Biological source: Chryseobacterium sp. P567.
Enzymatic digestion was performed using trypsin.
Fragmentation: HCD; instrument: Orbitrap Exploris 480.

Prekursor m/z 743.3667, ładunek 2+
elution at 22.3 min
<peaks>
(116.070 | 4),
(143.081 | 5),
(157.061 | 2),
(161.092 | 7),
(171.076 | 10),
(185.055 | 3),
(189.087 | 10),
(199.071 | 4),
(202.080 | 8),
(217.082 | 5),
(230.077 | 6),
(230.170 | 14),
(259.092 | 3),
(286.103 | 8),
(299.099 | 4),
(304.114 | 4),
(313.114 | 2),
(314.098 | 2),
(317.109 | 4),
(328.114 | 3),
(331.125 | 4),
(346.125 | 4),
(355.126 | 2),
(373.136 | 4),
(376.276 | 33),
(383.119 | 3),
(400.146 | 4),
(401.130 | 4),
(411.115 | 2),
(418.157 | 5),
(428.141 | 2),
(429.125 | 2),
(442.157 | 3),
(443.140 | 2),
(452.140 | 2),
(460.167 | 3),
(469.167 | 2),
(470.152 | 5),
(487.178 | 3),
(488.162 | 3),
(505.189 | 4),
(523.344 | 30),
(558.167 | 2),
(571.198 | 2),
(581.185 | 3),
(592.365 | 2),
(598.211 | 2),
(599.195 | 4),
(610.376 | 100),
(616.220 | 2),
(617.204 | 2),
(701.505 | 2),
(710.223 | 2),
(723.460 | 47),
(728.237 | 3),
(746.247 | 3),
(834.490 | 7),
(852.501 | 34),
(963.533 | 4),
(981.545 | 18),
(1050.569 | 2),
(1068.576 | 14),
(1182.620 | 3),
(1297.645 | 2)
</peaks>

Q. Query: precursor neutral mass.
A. 1484.719 Da [(m/z − 1.00728) × 2].

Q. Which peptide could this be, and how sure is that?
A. STDNSEEISFK(tmt)
Probability correct: 99%

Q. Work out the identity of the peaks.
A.
161.092: a2
171.076: b2-H2O
189.087: b2
199.071: int(TD-H2O)
217.082: int(TD)
230.077: int(DN)
230.170: intact tag
259.092: int(EE)
286.103: b3-H2O
299.099: int(DNS-H2O)
304.114: b3
313.114: int(TDN-H2O)
317.109: int(DNS)
328.114: int(SEE-H2O)
331.125: int(TDN)
346.125: int(SEE)
376.276: y1
400.146: b4-H2O
401.130: b4-NH3
418.157: b4
460.167: int(NSEE)
487.178: b5-H2O
488.162: b5-NH3
505.189: b5
523.344: y2
592.365: y3-H2O
610.376: y3
616.220: b6-H2O
617.204: b6-NH3
723.460: y4
746.247: b7-NH3
834.490: y5-H2O
852.501: y5
963.533: y6-H2O
981.545: y6
1050.569: y7-H2O
1068.576: y7
1182.620: y8
1297.645: y9

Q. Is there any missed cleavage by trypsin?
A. Missed sites: 0.

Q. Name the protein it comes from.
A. Methylmalonyl-CoA mutase (EU348_02570, A0A411DI95, Chryseobacterium indologenes), residues 264 to 274 (shared; other genes: 1).